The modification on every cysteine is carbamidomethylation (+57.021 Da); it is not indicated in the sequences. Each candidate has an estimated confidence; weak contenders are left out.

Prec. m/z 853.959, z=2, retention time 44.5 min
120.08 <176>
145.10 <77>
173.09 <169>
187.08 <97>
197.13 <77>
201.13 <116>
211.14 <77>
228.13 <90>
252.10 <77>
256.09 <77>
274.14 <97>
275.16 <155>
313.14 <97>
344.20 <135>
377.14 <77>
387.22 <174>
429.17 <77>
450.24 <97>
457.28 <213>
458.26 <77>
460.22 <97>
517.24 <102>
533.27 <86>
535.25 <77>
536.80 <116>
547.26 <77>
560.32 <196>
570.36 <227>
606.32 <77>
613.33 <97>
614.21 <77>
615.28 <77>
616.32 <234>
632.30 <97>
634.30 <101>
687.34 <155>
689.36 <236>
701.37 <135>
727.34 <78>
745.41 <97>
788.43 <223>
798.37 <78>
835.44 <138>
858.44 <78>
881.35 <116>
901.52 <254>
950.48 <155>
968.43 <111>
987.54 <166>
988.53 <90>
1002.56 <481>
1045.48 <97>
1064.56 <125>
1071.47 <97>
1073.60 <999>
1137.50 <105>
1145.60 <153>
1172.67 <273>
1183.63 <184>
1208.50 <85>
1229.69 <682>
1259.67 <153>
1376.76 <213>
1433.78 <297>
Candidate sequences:
#1 TATGFGVATLVEWVQK (0.99)
Modifications: none
Chemical formula: C79H123N19O23
Explained intensity: 50%
Bond coverage: 11 of 15
Source protein: Leucine aminopeptidase 1-like (E5676_scaffold546G00410, A0A5D3BBT1)
Position in protein: 567-582
Species: Cucumis melo
Measured neutral mass: 1705.903 Da
Order not fixed by the main ion series: T1-A2, W13-K16
Fragment matches:
120.08 <176> "F immonium"
145.10 <77> "?"
173.09 <169> "b2"
187.08 <97> "?"
197.13 <77> "?"
201.13 <116> "?"
211.14 <77> "?"
228.13 <90> "internal VQ"
252.10 <77> "?"
256.09 <77> "?"
274.14 <97> "b3"
275.16 <155> "?"
313.14 <97> "?"
344.20 <135> "?"
377.14 <77> "?"
387.22 <174> "?"
429.17 <77> "?"
450.24 <97> "?"
457.28 <213> "?"
458.26 <77> "?"
460.22 <97> "b5-H2O"
517.24 <102> "b6-H2O"
533.27 <86> "?"
535.25 <77> "b6"
536.80 <116> "?"
547.26 <77> "?"
560.32 <196> "y4"
570.36 <227> "?"
606.32 <77> "?"
613.33 <97> "?"
614.21 <77> "?"
615.28 <77> "?"
616.32 <234> "b7-H2O"
632.30 <97> "?"
634.30 <101> "?"
687.34 <155> "b8-H2O"
689.36 <236> "y5"
701.37 <135> "?"
727.34 <78> "?"
745.41 <97> "?"
788.43 <223> "y6"
798.37 <78> "?"
835.44 <138> "?"
858.44 <78> "?"
881.35 <116> "?"
901.52 <254> "y7"
950.48 <155> "?"
968.43 <111> "?"
987.54 <166> "?"
988.53 <90> "?"
1002.56 <481> "y8"
1045.48 <97> "?"
1064.56 <125> "?"
1071.47 <97> "?"
1073.60 <999> "y9"
1137.50 <105> "?"
1145.60 <153> "?"
1172.67 <273> "y10"
1183.63 <184> "?"
1208.50 <85> "?"
1229.69 <682> "y11"
1259.67 <153> "?"
1376.76 <213> "y12"
1433.78 <297> "y13"

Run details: In terms of species, the sample is from Cucumis melo var. momordica. Recorded for this sample: material: phloem sap extracellular vesicles. Protease for the digest: trypsin. MS/MS acquired on TripleTOF 5600.